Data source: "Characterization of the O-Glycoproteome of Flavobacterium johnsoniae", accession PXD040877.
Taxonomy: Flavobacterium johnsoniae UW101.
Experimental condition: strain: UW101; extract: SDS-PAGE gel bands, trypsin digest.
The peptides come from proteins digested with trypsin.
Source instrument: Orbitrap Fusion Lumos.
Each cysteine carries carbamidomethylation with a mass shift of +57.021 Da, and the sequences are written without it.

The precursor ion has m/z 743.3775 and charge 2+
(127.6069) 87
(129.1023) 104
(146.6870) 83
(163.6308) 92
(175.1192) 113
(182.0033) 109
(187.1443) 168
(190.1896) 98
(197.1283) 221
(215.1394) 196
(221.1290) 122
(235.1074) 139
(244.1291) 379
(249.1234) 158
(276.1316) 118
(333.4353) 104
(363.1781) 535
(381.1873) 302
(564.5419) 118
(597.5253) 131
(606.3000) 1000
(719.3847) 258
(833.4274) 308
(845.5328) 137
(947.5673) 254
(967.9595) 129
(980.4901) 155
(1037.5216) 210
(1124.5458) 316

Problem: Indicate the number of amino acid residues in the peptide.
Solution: 13 residues.

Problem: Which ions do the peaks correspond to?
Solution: 244.13 = y2 +PQ; 381.19 = y3 +H; 606.30 = y5 +PQ; 719.38 = y6 +L; 833.43 = y7 +N; 980.49 = y8 +F; 1037.52 = y9 +G; 1124.55 = y10 +S; 215.14 = b2 +IT; 363.18 = y3-H2O; 197.13 = b2-H2O; 187.14 = a2; 221.13 = int(TF-CO); 235.11 = int(FS); 249.12 = int(TF)

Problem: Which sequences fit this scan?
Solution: ITFSGFNLPQHPQ, probability 99%

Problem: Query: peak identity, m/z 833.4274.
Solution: It is y7 at m/z 833.4274: the last 7 residues (NLPQHPQ), charge 1+.